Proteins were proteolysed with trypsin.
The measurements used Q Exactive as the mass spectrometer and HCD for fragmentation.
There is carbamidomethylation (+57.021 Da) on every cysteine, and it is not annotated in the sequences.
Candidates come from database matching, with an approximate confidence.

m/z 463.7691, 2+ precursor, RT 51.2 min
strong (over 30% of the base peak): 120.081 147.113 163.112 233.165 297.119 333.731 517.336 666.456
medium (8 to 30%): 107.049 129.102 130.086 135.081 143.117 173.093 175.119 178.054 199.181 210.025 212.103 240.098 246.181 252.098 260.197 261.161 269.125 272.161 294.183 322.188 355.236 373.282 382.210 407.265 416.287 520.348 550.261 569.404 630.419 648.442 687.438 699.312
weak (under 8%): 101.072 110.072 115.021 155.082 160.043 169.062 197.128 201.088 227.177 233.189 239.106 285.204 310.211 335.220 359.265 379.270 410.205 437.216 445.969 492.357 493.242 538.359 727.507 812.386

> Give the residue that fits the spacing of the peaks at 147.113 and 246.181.
Here the gap is 99.068, a match for valine (V) with its residue mass of 99.068.

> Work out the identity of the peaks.
y1+ 147.11; y2+ 246.18; y3+ 359.27; y4+ 416.29; y5+ 517.34; y6+ 630.42; y7+ 687.44; b2+ 169.06; b3+ 240.10; b4+ 297.12; b5+ 410.21; y1-H2O+ 129.10; y1-NH3+ 130.09; y7-H2O++ 335.22; b6-H2O+ 493.24; b7-H2O+ 550.26; a3+ 212.10; a4+ 269.13; a5+ 382.21; internal-GLT 272.16; imm. Q 101.07

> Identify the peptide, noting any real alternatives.
(pyro)-QGAGLTGLVK (prob. 85%) / (pyro)-QGAGITGLVK (prob. 15%)
These differ only by I and L, which have the same mass.

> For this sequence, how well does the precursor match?
The calculated m/z equals 463.7689; accordingly, the error equals +0.4 ppm.

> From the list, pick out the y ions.
y1, y2, y3, y4, y5, y6 and y7.

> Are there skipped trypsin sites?
None.

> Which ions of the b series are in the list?
b2, b3, b4 and b5.